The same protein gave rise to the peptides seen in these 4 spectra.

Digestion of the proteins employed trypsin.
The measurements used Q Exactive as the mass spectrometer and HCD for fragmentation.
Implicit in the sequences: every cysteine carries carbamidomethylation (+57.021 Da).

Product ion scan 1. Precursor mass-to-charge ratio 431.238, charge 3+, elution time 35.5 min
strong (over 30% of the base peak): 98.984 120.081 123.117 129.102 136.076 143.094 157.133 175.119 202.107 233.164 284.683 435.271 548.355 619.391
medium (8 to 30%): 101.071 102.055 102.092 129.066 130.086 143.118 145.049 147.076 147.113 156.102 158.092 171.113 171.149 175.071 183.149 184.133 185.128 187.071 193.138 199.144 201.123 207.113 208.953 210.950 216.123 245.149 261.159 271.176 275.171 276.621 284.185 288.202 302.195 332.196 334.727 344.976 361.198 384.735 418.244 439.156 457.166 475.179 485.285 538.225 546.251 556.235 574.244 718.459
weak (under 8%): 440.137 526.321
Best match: SSGEGGVVAIFIR
Confidence in the match: high
Other candidates: nothing close
Fragment matches: 619.391 is y5, 435.271 is y3, 120.081 is imm(F), 175.119 is y1, 548.355 is y4, 718.459 is y6, 457.166 is b6-H2O, 288.202 is y2, 102.055 is imm(E), 556.235 is b7-H2O, 574.244 is b7, 271.176 is y2-NH3, 147.076 is a2, 175.071 is b2, 546.251 is a7, 158.092 is y1-NH3, 418.244 is y3-NH3, 332.196 is internal-AIF, 475.179 is b6

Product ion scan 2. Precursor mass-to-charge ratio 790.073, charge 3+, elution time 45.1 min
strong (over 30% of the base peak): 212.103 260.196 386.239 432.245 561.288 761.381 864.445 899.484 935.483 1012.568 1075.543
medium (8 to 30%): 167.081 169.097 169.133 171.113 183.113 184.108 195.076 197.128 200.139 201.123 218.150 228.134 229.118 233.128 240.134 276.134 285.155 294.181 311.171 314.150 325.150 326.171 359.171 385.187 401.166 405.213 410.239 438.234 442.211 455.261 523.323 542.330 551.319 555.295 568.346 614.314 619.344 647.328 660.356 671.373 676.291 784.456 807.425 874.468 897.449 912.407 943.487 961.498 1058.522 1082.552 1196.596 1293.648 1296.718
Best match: KNIEEFLSNPNFAGFVEGDIK
Confidence in the match: fairly high
Other candidates: nothing close
Fragment matches: 864.445 is y8, 935.483 is y9, 260.196 is y2, 761.381 is b6, 561.288 is y5, 1075.543 is b9, 432.245 is y4, 1082.552 is y10, 660.356 is y6, 874.468 is b7, 359.171 is internal-PNF, 614.314 is b5, 807.425 is y7, 1058.522 is b9-NH3, 961.498 is b8, 1293.648 is y12, 943.487 is b8-H2O, 1196.596 is y11, 647.328 is y12²⁺, 276.134 is internal-FAG, 401.166 is internal-VEGD
Likely co-fragmented peptide: NPVMILGDGM[Oxidation]IGQM[Oxidation]MEPVEFK, 3+, precursor 790.04. Ions: 212.103 is b2, 294.181 is y2, 311.171 is b3, 442.211 is b4, 555.295 is b5, 619.344 is y5, 897.449 is b9

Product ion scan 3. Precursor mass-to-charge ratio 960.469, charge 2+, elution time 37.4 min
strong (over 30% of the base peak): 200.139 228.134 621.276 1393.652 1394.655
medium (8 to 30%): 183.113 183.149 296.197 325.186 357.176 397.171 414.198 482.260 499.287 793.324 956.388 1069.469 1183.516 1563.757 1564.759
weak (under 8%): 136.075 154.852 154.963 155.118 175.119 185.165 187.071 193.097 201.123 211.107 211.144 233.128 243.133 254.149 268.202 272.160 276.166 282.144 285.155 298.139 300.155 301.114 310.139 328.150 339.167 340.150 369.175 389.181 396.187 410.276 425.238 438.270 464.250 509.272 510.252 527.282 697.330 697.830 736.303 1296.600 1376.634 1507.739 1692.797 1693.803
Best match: NLEGLPLNIYGDGCQTR
Confidence in the match: high
Other candidates: nothing close
Fragment matches: 1394.655 is y12 isotope, 1393.652 is y12, 621.276 is y5, 228.134 is b2, 200.139 is a2, 956.388 is y8, 414.198 is b4, 325.186 is internal-PLN, 793.324 is y7, 357.176 is b3, 1183.516 is y10, 1564.759 is y14 isotope, 397.171 is b4-NH3, 499.287 is a5, 183.149 is internal-LP-CO, 1069.469 is y9, 1563.757 is y14, 211.107 is b2-NH3, 438.270 is internal-LPLN, 211.144 is internal-LP, 175.119 is y1, 300.155 is internal-LEG, 136.075 is imm(Y), 1376.634 is y12-NH3, 697.830 is y12²⁺ isotope, 527.282 is b5, 396.187 is b4-H2O, 1296.600 is y11, 697.330 is y12²⁺, 1693.803 is y15 isotope, 187.071 is internal-EG, 509.272 is b5-H2O, 340.150 is b3-NH3, 243.133 is internal-LE, 1692.797 is y15, 736.303 is y6, 510.252 is b5-NH3, 339.167 is b3-H2O, 276.166 is y2, 282.144 is internal-LEG-H2O

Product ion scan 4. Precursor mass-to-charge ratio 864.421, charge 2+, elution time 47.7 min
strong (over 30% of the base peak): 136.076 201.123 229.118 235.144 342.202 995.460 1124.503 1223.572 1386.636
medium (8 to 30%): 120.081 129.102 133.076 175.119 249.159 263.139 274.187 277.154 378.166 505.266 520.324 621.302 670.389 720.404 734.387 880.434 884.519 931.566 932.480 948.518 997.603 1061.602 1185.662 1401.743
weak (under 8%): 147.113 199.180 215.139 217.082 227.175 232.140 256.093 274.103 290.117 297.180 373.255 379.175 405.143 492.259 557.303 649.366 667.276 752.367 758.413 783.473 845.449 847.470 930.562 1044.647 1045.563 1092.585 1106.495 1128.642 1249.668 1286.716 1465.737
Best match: DLLYVEDCAEFVVR
Confidence in the match: high
Other candidates: nothing close
Fragment matches: 229.118 is b2, 1124.503 is y9, 342.202 is b3, 201.123 is a2, 136.076 is imm(Y), 1223.572 is y10, 1386.636 is y11, 995.460 is y8, 175.119 is y1, 880.434 is y7, 120.081 is imm(F), 520.324 is y4, 249.159 is internal-LY-CO, 277.154 is internal-LY, 505.266 is b4, 720.404 is y6, 274.187 is y2, 373.255 is y3, 227.175 is internal-LL, 199.180 is internal-LL-CO, 649.366 is y5, 1106.495 is y9-H2O
Likely co-fragmented peptide: VYDTGMITILEIM[Oxidation]GR, 2+, precursor 864.44. Ions: 232.140 is y2, 263.139 is b2, 378.166 is b3, 379.175 is y3, 492.259 is y4, 621.302 is y5, 667.276 is b6, 734.387 is y6, 847.470 is y7, 948.518 is y8, 1061.602 is y9, 1249.668 is y11, 1465.737 is y13

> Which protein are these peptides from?
NAD-dependent epimerase/dehydratase (Cthe_2220, A3DHJ3, Acetivibrio thermocellus).

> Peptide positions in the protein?
KNIEEFLSNPNFAGFVEGDIK (39-59), SSGEGGVVAIFIR (183-195), NLEGLPLNIYGDGCQTR (197-213), DLLYVEDCAEFVVR (214-227).

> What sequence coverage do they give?
65 of its 314 residues (21%).